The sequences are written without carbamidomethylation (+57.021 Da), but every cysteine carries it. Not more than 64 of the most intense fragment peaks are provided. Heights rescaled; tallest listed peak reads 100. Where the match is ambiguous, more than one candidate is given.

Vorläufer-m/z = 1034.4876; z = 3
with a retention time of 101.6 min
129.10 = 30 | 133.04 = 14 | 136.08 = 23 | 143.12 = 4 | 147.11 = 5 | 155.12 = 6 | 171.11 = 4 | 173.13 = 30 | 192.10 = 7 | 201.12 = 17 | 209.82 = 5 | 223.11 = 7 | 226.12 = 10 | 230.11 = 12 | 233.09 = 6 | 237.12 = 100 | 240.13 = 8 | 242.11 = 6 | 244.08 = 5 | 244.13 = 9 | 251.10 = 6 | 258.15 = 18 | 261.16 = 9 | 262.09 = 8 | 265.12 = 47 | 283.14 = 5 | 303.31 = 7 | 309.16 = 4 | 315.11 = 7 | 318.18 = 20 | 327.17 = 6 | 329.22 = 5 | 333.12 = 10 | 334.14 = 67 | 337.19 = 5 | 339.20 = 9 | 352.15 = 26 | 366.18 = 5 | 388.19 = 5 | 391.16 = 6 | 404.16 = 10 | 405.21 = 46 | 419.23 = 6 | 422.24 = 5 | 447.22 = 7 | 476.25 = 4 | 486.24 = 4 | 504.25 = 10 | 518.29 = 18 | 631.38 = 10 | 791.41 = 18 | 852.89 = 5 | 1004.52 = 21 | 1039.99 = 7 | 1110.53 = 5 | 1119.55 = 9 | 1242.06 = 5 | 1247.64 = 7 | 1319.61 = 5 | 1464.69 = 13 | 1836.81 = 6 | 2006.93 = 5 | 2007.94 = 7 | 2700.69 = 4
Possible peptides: {"TYSIGVCTAAAGLDQEGCKDGGVCLLSGNK": "high, 99%"}
Molecular formula: C127H209N37O47S3
Mass error: +4.7 ppm
Backbone bonds with an ion: 16 of 29
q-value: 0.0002
Source protein: M6P/IGF2 receptor (Igf2r, Q8C2F9)
Neutral mass: 3100.441 Da
Residues whose order the peaks leave open: T1-Y2, I4-T8, G12-L13, D14-E16, G17-C18, G21-V23
Fragment annotation:
129.10 = 30 (y(1)-H2O) | 133.04 = 14 (imm. C(cam)) | 136.08 = 23 (imm. Y) | 143.12 = 4 (internal IG-CO) | 147.11 = 5 (y(1)) | 155.12 = 6 (n/a) | 171.11 = 4 (internal IG) | 173.13 = 30 (internal SI-CO) | 192.10 = 7 (n/a) | 201.12 = 17 (internal SI) | 209.82 = 5 (n/a) | 223.11 = 7 (internal YS-CO) | 226.12 = 10 (n/a) | 230.11 = 12 (n/a) | 233.09 = 6 (internal YS-H2O) | 237.12 = 100 (a(2)) | 240.13 = 8 (internal SIG-H2O) | 242.11 = 6 (n/a) | 244.08 = 5 (internal CT-H2O) | 244.13 = 9 (y(2)-NH3) | 251.10 = 6 (internal YS) | 258.15 = 18 (internal SIG) | 261.16 = 9 (y(2)) | 262.09 = 8 (internal CT) | 265.12 = 47 (b(2)) | 283.14 = 5 (n/a) | 303.31 = 7 (n/a) | 309.16 = 4 (n/a) | 315.11 = 7 (internal CTA-H2O) | 318.18 = 20 (y(3)) | 327.17 = 6 (n/a) | 329.22 = 5 (n/a) | 333.12 = 10 (internal CTA) | 334.14 = 67 (b(3)-H2O) | 337.19 = 5 (n/a) | 339.20 = 9 (n/a) | 352.15 = 26 (b(3)) | 366.18 = 5 (n/a) | 388.19 = 5 (y(4)-NH3) | 391.16 = 6 (n/a) | 404.16 = 10 (internal CKD) | 405.21 = 46 (y(4)) | 419.23 = 6 (n/a) | 422.24 = 5 (n/a) | 447.22 = 7 (b(4)-H2O) | 476.25 = 4 (n/a) | 486.24 = 4 (n/a) | 504.25 = 10 (b(5)-H2O) | 518.29 = 18 (y(5)) | 631.38 = 10 (y(6)) | 791.41 = 18 (y(7)) | 852.89 = 5 (y(16)-NH3++) | 1004.52 = 21 (y(10)) | 1039.99 = 7 (n/a) | 1110.53 = 5 (y(22)++) | 1119.55 = 9 (y(11)) | 1242.06 = 5 (n/a) | 1247.64 = 7 (y(12)) | 1319.61 = 5 (n/a) | 1464.69 = 13 (y(14)) | 1836.81 = 6 (y(17)) | 2006.93 = 5 (y(19)) | 2007.94 = 7 (y(19) M+1) | 2700.69 = 4 (n/a)

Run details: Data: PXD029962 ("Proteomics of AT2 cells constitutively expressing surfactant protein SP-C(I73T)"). Source organism: Mus musculus. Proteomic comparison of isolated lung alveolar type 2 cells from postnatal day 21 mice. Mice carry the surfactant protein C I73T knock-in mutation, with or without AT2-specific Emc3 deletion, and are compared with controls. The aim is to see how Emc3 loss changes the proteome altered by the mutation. Recorded for this sample: strain: C57BL/6J; material: isolated lung alveolar type 2 cells; genotype: Sftpc I73T knock-in (I73T/CreERT). Cleavage enzyme: trypsin. Acquisition: HCD on Q Exactive HF.